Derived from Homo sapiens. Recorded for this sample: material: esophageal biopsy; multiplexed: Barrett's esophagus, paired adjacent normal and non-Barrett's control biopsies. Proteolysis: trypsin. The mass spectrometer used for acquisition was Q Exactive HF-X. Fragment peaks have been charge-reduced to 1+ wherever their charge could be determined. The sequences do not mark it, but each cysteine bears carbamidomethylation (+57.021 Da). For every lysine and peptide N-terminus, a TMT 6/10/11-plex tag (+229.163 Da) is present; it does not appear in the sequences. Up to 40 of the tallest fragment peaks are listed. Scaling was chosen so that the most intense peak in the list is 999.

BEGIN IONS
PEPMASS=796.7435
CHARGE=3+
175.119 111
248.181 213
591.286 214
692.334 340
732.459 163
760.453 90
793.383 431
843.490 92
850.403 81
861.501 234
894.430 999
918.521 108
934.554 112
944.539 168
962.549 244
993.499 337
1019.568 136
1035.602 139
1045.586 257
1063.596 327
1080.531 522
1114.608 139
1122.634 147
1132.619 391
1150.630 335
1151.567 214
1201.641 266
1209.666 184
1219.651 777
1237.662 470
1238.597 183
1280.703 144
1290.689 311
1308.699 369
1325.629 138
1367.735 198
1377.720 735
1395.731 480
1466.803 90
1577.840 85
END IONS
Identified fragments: 175.119 is y1, 591.286 is y6, 692.334 is y7, 793.383 is y8, 894.430 is y9, 993.499 is y10, 1080.531 is y11, 1151.567 is y12, 1238.597 is y13, 1325.629 is y14, 760.453 is b5, 861.501 is b6, 962.549 is b7, 1063.596 is b8, 1150.630 is b9, 1237.662 is b10, 1308.699 is b11, 1395.731 is b12, 843.490 is b6-H2O, 944.539 is b7-H2O, 1045.586 is b8-H2O, 1132.619 is b9-H2O, 1219.651 is b10-H2O, 1290.689 is b11-H2O, 1377.720 is b12-H2O, 1577.840 is b14-H2O, 732.459 is a5, 934.554 is a7, 1035.602 is a8, 1122.634 is a9, 1209.666 is a10, 1280.703 is a11, 1367.735 is a12
Interpretation: RSTSVTTTSSASVTTTSNASGR (99%)
Formula: C91[13C]4H167N30[15N]O40
Theoretical neutral mass: 2387.2091 Da
Mass error: -0.2 ppm
Intensity explained: 91%
Protein: Keratin, type I cytoskeletal 13 (KRT13, P13646)
Location: 429-450
Organism: Homo sapiens
Measured neutral mass: 2387.209 Da
Residues the ladder does not order: R1-V5, S17-G21